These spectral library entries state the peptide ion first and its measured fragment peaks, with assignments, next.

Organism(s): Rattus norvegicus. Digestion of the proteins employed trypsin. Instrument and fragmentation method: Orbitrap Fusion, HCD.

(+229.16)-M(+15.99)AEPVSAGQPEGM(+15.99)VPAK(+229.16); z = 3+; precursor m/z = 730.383
124.039 20
159.076 40
169.133 61
175.119 34
175.156 23
186.087 25
186.153 20
188.038 23
188.159 23
199.107 97
205.064 40
209.092 40
219.116 20
227.102 149
229.167 72
230.170 345 tag ion
248.181 34
257.124 19 internal-AGQ
266.150 69 internal-PVS-H2O
272.687 44 y3 2+
276.167 34
284.124 247 internal-PEG
284.160 28 internal-PVS
285.212 19
289.146 45
313.207 47
316.096 26 internal-EGM(+15.99)-H2O
331.218 20
334.106 27 internal-EGM(+15.99)
337.673 57
339.166 52
344.091 24
356.250 22
359.213 32
367.161 83
373.210 19
375.273 80
376.276 319 y1
377.206 49 b1
384.245 57 b2-CH4SO
386.240 19
395.156 23
413.150 24
420.247 22 a2
421.719 24
429.244 18
430.723 31
431.159 189 internal-PEGM(+15.99)
438.235 43
447.313 129 y2
448.243 72 b2
457.298 27
466.230 27
485.292 81
502.233 61
512.283 24
513.288 327 b3-CH4SO
516.299 18
530.229 21 internal-PEGM(+15.99)V
543.364 44
544.366 999 y3
549.292 36 a3
577.286 366 b3
586.318 20
610.340 80 b4-CH4SO
643.435 121 y4
654.355 19
655.356 19
663.366 20
674.339 29 b4
681.414 98
697.371 30
698.375 75
709.358 26
709.409 132 b5-CH4SO
745.414 40 a5
768.445 32
773.407 120 b5
778.430 48
783.493 81 y6-CH4SO
796.440 74 b6-CH4SO
839.484 18
842.429 65 b6-H2O
847.491 26 y6
849.468 18
860.440 69 b6
867.478 53 b7-CH4SO
924.500 75 b8-CH4SO
931.478 27 b7
941.526 84
954.425 19
988.497 46 b8
1005.522 19
1009.589 89 y8-CH4SO
1024.562 59
1052.558 112 b9-CH4SO
1073.590 35 y8
1116.556 74 b9
1237.611 17
1238.613 24
Reliability: 0.99

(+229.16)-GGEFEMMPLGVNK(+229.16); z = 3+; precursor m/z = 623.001
120.081 38 imm. F
175.119 10
176.160 10
183.149 255 internal-PL-CO
186.153 10
188.160 13
211.144 67 internal-PL
230.170 275 tag ion
268.166 127 internal-PLG
277.118 12 internal-EF
287.192 18 b1
313.244 15
330.271 10
339.240 40
342.185 13 internal-MPL
344.214 28 b2
367.235 13 internal-PLGV
376.277 159 y1
428.777 34 y6 2+
445.262 62 a3
473.256 241 b3
473.293 42 y2-NH3
490.319 384 y2
589.388 108 y3
592.330 91 a4
620.325 233 b4
629.383 20 y4-NH3
645.407 10
646.409 443 y4
705.378 11
721.373 278 a5
731.357 10 b5-H2O
748.367 18
749.367 999 b5
759.493 130 y5
769.478 10
834.403 15
838.536 10
839.523 14 y6-NH3
852.413 142 a6
856.546 207 y6
862.397 19 b6-H2O
880.408 475 b6
983.453 43 a7
1011.448 119 b7
Reliability: 0.99

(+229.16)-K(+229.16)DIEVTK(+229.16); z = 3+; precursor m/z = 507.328
158.136 20
173.149 31
175.119 52
175.156 22
176.159 27
181.598 24
186.153 26
188.159 52
201.123 24 internal-VT
218.150 24
219.147 17
222.157 22
229.167 18
230.170 430 tag ion
230.177 21
237.123 17
247.196 33
248.181 39
255.145 44
272.172 23
280.220 98
294.218 54 b1 2+
302.731 21
303.223 24
315.739 207
319.197 22
320.196 20
322.207 17
323.205 24
351.230 67
351.731 999 b2 2+
376.276 167 y1
394.276 30
408.274 90 b3 2+
429.305 18
430.301 23
450.800 20
458.798 176
472.294 29
472.795 417 b4 2+
477.324 236 y2
501.324 21 precursor-H2O 3+
516.298 65
522.329 94 b5 2+
542.314 22
544.332 61
545.329 98
548.337 58
558.856 18
563.848 35 b6-H2O 2+
572.854 41 b6 2+
576.392 165 y3
581.859 54
587.429 22 b1
601.388 22
629.383 80
645.906 90
655.399 22
657.416 20
658.412 24
659.413 25
661.418 19
672.421 18
672.916 47
680.924 17
681.426 264
681.924 402
683.428 303
687.424 38 y4-H2O
697.434 25
702.456 115 b2
705.435 140 y4
715.420 20
726.435 29
742.467 33
784.469 25
786.459 32
787.456 56
789.465 33
815.542 32 b3
818.519 153 y5
855.505 70
858.518 72
885.526 25
886.524 44
888.533 21
889.530 22
916.587 36 a4
933.546 77 y6
944.583 147 b4
1015.656 24 a5
1043.652 50 b5
1133.678 26
1187.694 27
1193.710 22
1203.717 104
1205.712 140
1207.716 50
1209.735 66
1211.728 87
Reliability: 0.99